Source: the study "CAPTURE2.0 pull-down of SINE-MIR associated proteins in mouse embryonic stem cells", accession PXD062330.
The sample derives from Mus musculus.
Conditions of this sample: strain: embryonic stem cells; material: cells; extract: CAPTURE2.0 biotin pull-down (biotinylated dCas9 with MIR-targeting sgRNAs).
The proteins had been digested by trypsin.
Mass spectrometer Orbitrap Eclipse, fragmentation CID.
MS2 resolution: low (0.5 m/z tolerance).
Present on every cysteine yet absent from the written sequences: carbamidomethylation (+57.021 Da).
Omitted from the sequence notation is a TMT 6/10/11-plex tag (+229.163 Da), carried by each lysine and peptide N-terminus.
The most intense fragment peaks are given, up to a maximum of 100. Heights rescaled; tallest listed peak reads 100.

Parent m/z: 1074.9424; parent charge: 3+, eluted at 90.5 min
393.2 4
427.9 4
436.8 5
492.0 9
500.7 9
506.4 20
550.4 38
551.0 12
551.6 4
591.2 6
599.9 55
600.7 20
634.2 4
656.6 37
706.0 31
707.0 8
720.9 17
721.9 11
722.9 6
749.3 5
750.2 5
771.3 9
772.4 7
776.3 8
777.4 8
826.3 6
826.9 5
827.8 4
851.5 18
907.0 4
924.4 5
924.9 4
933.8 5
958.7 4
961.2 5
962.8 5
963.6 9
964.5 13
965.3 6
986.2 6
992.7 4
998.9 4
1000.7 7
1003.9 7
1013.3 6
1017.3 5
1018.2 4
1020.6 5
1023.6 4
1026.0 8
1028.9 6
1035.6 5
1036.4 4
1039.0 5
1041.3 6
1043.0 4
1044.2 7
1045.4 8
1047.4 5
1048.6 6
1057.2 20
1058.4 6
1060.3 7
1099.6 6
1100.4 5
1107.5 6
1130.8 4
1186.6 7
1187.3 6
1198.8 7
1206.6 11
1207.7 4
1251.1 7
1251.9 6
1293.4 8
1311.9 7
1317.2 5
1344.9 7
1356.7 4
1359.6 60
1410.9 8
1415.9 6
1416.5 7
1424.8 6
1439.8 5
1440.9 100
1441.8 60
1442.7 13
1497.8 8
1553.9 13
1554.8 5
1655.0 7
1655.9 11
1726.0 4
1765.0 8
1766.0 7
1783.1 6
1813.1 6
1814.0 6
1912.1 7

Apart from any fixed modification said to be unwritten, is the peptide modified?
No reportable modification.

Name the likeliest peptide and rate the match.
1. YLPPATQVVLVSATLPHEILEMTNK, 0.99

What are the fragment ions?
393.2 b1, 506.4 b2, 550.4 b8^2+, 599.9 b9^2+, 656.6 b10^2+, 706.0 b11^2+, 720.9 y10^2+, 777.4 y11^2+, 851.5 y5, 964.5 y6, 965.3 y6 isotope, 1013.3 y16^2+, 1099.6 b8, 1198.8 b9, 1206.6 y8, 1207.7 y8 isotope, 1311.9 b10, 1359.6 y23^2+, 1410.9 b11, 1440.9 y10, 1441.8 y10 isotope, 1497.8 b12, 1553.9 y11, 1554.8 y11 isotope, 1655.0 y12, 1726.0 y13, 1783.1 b15, 1813.1 y14, 1814.0 y14 isotope, 1912.1 y15